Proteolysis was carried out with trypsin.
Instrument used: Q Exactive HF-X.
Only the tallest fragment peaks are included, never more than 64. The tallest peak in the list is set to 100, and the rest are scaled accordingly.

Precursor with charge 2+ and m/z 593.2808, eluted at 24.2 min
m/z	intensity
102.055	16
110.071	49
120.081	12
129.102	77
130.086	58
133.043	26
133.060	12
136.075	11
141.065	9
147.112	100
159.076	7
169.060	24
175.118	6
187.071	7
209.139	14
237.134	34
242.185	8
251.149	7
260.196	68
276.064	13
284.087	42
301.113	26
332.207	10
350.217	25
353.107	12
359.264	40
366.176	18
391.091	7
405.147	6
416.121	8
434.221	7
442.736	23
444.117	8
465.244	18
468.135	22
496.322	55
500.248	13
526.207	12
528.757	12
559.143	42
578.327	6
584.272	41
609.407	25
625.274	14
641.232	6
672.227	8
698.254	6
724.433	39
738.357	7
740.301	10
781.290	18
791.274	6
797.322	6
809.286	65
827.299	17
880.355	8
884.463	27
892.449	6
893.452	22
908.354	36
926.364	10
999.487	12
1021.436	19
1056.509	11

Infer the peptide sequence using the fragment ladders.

Converting the precursor at m/z 593.2808 (2+) to neutral mass gives 1184.547 Da.

Stepping through the y ions from the C-terminus, beginning from water plus a proton (19.018):
y1 147.112: +128.094 = K
y2 260.196: +113.084 = L/I
y3 359.264: +99.068 = V
y4 496.322: +137.058 = H
y5 609.407: +113.085 = L/I
y6 724.433: +115.026 = D
y7 884.463: +160.030 = C(+57.02)
y8 999.487: +115.024 = D
y9 1056.509: +57.022 = G
Mass difference, last y ion to MH+: 129.05 = E

b series, N-terminal end first, starting from the mass of a proton (1.007):
b ion 187.071: +186.064 = perhaps W, or A + D, or E + G (order unknown)
b ion 827.299: +640.228 = an unresolved gap
b ion 926.364: +99.065 = V
Delta (MH+ - H2O - last b): 241.18 = perhaps K + L/I (order unknown)

matched_peptide = EGDC(cam)DIHVLK; calculated_mass = 1184.550 Da. Telling L from I takes more than these masses.

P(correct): 0.99
Fragment assignments:
- 147.112: y1
- 129.102: y1-H2O
- 260.196: y2
- 809.286: b7-H2O
- 130.086: y1-NH3
- 496.322: y4
- 110.071: H immonium
- 559.143: b5-H2O
- 284.087: b3-H2O
- 584.272: precursor-H2O^2
- 359.264: y3
- 724.433: y6
- 908.354: b8-H2O
- 237.134: int HV
- 884.463: y7
- 133.043: C(cam) immonium
- 609.407: y5
- 350.217: int IHV
- 169.060: b2-H2O
- 442.736: y7^2
- 1021.436: b9-H2O
- 465.244: int DIHV
- 366.176: int DIH
- 827.299: b7
- 102.055: a1
- 209.139: int HV-CO
- 500.248: y8^2
- 276.064: int DC(cam)
- 999.487: y8
- 528.757: y9^2
- 526.207: int C(cam)DIH
- 1056.509: y9
- 926.364: b8
- 444.117: b4-H2O
- 242.185: y2-H2O
- 672.227: b6-H2O
- 251.149: int IH
- 187.071: b2
- 391.091: int DC(cam)D
- 434.221: y7-NH3^2
- 159.076: a2
- 405.147: b7-H2O^2